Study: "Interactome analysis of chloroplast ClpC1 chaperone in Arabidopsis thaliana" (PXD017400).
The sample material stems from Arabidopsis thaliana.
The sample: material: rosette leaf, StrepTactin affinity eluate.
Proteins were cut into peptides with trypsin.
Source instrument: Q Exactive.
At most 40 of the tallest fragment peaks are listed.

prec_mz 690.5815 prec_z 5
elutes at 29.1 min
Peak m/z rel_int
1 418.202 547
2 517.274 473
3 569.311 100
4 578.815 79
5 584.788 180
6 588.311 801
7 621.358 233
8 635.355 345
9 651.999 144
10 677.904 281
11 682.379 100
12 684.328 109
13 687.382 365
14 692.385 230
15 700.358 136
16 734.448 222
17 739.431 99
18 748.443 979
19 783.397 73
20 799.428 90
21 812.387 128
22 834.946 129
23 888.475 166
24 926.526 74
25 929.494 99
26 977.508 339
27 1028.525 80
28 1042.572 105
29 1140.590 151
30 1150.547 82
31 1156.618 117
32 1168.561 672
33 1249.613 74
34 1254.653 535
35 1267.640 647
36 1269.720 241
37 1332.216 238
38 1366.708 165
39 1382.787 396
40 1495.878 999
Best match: IKEAEEKTLGGILLPSTAQSKPQGGEVVAVGEGR
Chance of being right: 90%
Modified residues: none | Chemical formula: C149H254N42O51 | Monoisotopic mass: 3447.8573 Da | Mass error: +4.0 ppm | Intensity explained: 68% | Protein: 20 kDa chaperonin, chloroplastic (CPN20, O65282) | Protein positions: 73-106 | Organism: Arabidopsis thaliana | Precursor neutral mass: 3447.871 Da | Stretches of unproven order: I1-E6, K7-T8, P15-T17, Q19-K21, P22-E26, G31-R34
Ion assignments: 1495.878 (b(14)), 748.443 (b(14)++), 588.311 (y(6)), 418.202 (y(4)), 1254.653 (y(13)), 517.274 (y(5)), 1382.787 (b(13)), 687.382 (y(7)), 635.355 (b(12)++), 977.508 (y(20)++), 1269.720 (b(12)), 1332.216 (b(26)++), 888.475 (b(26)+++), 651.999 (y(20)+++), 700.358 (b(6)), 834.946 (y(17)++), 1156.618 (b(11)), 1042.572 (b(9)), 739.431 (b(14)-H2O++), 929.494 (b(8)), 799.428 (y(16)++), 578.815 (b(11)++), 926.526 (b(18)++)